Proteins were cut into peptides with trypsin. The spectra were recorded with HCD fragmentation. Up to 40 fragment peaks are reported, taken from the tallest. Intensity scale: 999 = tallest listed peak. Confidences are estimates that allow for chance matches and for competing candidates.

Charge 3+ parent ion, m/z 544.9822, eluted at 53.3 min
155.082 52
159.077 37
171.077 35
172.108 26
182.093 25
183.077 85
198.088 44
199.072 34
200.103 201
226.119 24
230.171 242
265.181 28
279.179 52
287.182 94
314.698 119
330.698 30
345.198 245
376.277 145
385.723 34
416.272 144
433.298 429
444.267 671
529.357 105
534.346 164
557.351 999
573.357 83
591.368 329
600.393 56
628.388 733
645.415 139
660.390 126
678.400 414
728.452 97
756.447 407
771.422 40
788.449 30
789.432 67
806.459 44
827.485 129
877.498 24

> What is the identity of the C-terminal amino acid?
That is lysine (K).

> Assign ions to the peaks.
mz,ion
376.277,y1 +K(tmt)
433.298,y2 +G
534.346,y3 +T
591.368,y4 +G
678.400,y5 +S
806.459,y6 +Q
877.498,y7 +A
345.198,b1 +(tmt)-D
444.267,b2 +V
557.351,b3 +I
628.388,b4 +A
756.447,b5 +Q
827.485,b6 +A
573.357,y4-H2O
287.182,y4-H2O^2
660.390,y5-H2O
330.698,y5-H2O^2
788.449,y6-H2O
789.432,y6-NH3
416.272,a2
529.357,a3
600.393,a4
728.452,a5
159.077,internal GT
172.108,internal AQ-CO
200.103,internal AQ
230.171,cleaved tag

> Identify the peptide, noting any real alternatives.
#1 (tmt)-DVIAQAQSGTGK(tmt) (0.99)